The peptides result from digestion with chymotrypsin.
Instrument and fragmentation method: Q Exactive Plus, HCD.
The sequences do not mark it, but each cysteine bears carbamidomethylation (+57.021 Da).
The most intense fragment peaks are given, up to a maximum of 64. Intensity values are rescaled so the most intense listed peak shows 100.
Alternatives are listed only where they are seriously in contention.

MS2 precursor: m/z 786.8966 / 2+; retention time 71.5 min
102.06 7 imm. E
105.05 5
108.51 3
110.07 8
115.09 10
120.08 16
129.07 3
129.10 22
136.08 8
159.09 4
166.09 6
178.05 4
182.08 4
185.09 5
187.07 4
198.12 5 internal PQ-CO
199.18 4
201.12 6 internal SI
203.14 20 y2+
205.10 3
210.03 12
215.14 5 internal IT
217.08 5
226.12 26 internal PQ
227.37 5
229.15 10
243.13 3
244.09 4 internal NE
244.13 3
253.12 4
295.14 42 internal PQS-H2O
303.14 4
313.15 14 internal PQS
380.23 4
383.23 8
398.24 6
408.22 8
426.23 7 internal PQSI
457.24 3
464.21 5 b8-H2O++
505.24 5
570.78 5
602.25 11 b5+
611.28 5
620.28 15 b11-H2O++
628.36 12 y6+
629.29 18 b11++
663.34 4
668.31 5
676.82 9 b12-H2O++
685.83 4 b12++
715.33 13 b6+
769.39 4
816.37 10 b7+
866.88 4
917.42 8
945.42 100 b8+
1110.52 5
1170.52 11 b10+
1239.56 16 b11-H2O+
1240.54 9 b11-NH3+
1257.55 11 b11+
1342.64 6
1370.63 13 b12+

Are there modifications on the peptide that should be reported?
No, there is none to report.

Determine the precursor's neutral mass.
(m/z − 1.00728) × 2 = 1571.779 Da.

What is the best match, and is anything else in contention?
SRNEDITEPQSILA
Probability correct: 0.99

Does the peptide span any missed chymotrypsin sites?
Number missed: 1, directly after L13.

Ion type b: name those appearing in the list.
b5, b6, b7, b8, b10, b11 and b12.

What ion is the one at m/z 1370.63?
m/z 1370.63 corresponds to b12+, i.e. the first 12 residues (SRNEDITEPQSI), charge 1+.

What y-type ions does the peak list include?
y2 and y6.